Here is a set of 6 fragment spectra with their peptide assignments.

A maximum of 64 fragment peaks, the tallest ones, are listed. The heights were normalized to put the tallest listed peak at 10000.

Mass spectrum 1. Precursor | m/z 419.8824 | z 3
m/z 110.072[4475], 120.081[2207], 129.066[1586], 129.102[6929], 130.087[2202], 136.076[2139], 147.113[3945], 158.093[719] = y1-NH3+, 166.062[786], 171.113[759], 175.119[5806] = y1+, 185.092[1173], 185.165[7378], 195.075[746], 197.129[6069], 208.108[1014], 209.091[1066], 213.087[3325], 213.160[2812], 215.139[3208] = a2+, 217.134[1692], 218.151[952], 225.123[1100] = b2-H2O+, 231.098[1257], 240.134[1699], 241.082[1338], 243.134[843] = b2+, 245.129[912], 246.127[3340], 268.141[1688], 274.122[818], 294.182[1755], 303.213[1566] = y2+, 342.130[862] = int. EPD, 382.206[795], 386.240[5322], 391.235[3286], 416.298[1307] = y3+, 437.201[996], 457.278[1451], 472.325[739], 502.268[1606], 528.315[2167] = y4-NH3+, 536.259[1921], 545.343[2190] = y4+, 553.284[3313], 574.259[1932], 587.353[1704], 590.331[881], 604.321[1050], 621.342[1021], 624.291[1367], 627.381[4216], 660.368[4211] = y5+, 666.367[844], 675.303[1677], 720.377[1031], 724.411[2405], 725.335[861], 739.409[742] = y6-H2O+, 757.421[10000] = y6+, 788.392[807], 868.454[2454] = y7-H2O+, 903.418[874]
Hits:
1) ELEEPDEIKR - 0.99
Protein match: Structural maintenance of chromosomes protein (LOC118268960, A0A2H1WK95); Position in protein: 989-998; Neutral mass: 1256.625 Da

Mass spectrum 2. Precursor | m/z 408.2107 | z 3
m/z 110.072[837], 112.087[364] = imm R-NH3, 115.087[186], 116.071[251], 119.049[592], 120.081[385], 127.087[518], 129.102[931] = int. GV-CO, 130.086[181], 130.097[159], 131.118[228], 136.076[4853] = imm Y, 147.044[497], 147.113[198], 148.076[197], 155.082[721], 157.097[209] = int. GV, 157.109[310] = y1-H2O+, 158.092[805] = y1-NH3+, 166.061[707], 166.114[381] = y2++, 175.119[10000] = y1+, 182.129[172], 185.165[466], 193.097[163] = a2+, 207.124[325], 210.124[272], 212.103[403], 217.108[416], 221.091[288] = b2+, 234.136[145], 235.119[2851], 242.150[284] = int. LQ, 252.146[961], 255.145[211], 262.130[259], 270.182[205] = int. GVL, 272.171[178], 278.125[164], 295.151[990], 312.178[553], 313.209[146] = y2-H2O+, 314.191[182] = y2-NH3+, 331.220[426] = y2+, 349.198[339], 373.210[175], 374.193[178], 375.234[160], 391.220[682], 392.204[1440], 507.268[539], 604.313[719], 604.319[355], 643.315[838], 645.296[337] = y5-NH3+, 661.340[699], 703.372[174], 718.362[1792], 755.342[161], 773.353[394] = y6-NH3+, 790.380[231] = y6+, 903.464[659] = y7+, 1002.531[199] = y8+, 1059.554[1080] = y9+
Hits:
1) YGVLQSEDRR - 0.99
Neutral mass: 1221.610 Da

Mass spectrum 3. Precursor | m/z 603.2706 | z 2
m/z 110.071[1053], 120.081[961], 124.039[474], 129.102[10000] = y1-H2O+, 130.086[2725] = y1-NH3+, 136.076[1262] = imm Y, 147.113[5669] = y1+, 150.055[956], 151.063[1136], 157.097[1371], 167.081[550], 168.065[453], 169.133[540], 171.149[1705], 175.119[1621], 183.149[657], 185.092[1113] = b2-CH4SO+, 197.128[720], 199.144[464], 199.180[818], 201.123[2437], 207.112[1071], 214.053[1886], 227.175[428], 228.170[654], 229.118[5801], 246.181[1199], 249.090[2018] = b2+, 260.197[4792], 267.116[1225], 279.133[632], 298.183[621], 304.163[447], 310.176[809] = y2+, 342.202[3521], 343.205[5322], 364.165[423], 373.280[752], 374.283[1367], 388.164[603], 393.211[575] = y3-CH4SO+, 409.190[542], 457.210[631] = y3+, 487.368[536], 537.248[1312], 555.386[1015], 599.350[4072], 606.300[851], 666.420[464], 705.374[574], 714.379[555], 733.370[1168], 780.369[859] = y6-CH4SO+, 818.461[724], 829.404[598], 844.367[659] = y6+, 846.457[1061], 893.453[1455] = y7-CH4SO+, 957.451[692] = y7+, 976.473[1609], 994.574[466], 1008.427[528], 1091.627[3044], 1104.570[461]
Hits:
1) TM[+15.9949]LNC[+57.0215]LM[+15.9949]YK - 0.99
Neutral mass: 1204.527 Da

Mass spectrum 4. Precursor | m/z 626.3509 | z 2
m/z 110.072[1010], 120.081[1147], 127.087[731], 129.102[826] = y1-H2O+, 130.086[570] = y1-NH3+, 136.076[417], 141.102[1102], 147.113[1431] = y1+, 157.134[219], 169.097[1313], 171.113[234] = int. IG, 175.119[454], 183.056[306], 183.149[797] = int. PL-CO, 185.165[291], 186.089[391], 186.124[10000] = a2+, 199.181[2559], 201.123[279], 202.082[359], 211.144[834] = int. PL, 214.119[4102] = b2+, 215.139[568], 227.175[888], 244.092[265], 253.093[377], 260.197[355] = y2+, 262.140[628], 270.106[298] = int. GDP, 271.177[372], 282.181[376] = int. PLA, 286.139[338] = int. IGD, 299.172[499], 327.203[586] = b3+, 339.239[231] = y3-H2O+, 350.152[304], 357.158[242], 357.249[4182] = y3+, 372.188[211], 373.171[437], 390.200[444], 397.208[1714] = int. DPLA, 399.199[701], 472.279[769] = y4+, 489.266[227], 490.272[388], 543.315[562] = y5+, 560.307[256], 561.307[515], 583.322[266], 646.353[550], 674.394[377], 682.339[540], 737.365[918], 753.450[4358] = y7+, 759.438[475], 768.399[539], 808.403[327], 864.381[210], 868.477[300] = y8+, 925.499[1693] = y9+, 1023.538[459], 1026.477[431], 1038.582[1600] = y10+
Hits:
1) NVIGDPLADPLK - 0.99
Protein match: Probable 2-oxoglutarate dehydrogenase E1 component DHKTD1 homolog, mitochondrial (LOC118269921, A0A9R0F6R4); Position in protein: 789-800; Neutral mass: 1250.687 Da

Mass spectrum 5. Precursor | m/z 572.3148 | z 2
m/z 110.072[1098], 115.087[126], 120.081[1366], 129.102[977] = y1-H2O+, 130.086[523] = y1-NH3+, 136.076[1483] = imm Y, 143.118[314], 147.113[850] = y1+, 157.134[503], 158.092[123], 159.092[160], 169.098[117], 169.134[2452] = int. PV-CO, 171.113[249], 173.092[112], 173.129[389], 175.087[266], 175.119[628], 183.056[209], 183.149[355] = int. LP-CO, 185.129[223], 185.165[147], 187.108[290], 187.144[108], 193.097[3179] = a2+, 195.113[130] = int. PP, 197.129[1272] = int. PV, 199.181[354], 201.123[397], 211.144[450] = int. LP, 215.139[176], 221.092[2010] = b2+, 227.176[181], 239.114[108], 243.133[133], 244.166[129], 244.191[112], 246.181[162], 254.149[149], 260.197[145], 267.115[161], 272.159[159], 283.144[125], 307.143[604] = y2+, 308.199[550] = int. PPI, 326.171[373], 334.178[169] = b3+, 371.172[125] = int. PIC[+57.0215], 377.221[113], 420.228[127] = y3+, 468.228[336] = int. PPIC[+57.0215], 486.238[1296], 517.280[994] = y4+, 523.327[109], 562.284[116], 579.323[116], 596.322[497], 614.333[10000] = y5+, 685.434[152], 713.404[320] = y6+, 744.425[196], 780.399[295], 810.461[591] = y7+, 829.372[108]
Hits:
1) GYLPVPPIC[+57.0215]K - 0.99
Neutral mass: 1142.615 Da

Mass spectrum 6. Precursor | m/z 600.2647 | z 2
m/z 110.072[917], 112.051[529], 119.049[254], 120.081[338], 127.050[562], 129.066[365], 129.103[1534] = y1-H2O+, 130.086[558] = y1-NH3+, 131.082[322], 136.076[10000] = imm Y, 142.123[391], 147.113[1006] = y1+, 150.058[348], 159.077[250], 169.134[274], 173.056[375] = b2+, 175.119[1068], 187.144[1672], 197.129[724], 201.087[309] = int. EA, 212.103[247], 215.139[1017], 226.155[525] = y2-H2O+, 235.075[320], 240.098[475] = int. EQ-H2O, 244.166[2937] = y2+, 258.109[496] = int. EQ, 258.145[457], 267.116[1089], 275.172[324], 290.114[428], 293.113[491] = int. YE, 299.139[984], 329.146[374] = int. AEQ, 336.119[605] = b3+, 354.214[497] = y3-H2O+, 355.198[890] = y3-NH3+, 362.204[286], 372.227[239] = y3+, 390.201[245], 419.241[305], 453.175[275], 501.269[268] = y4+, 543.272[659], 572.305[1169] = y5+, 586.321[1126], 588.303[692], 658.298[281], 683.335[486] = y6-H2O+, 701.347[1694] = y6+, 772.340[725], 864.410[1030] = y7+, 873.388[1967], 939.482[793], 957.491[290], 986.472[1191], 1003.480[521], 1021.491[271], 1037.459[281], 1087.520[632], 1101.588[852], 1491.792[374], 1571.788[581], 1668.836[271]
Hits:
1) GDYYEAEQPK - 0.99
Neutral mass: 1198.515 Da

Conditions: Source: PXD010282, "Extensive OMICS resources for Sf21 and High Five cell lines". The study's record names Spodoptera frugiperda and Trichoplusia ni. Protease: trypsin. Fragment m/z values are singly charged equivalents where a charge could be assigned, and as recorded otherwise.